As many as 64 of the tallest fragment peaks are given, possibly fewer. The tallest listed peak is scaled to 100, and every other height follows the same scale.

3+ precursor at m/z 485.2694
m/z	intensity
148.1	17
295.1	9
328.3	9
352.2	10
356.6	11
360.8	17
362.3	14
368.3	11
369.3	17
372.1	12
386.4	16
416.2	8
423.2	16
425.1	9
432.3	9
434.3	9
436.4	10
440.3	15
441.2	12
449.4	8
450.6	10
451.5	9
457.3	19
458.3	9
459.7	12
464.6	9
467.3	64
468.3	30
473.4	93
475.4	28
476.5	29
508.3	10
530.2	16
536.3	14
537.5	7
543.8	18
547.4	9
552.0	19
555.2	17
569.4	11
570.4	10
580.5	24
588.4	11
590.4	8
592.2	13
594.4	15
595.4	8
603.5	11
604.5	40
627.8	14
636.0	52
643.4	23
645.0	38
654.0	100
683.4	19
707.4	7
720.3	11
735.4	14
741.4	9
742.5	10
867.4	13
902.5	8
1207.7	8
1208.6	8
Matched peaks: {"b12²⁺": 654.0, "b12-H2O²⁺": 645.0, "b11²⁺": 580.5, "y6": 683.4, "b10²⁺": 552.0, "y1": 148.1, "y4": 423.2, "b7²⁺": 386.4, "y5": 536.3, "b8²⁺": 459.7, "b5": 569.4, "y3": 352.2, "y2": 295.1}
Hits: {"LKEVVTTFLAGFE": "very high, 99%"}
Mods: none | Theoretical neutral mass: 1452.7864 Da | Precursor error: -0.0 ppm | Bonds covered: 7 of 12 | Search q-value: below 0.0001 | Neutral mass: 1452.786 Da

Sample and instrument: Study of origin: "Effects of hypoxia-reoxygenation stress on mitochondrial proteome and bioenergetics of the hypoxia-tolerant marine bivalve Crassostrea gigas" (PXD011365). Species: Magallana gigas. The proteins underwent trypsin digestion. Low-resolution MS/MS; allow 0.5 m/z on fragment masses.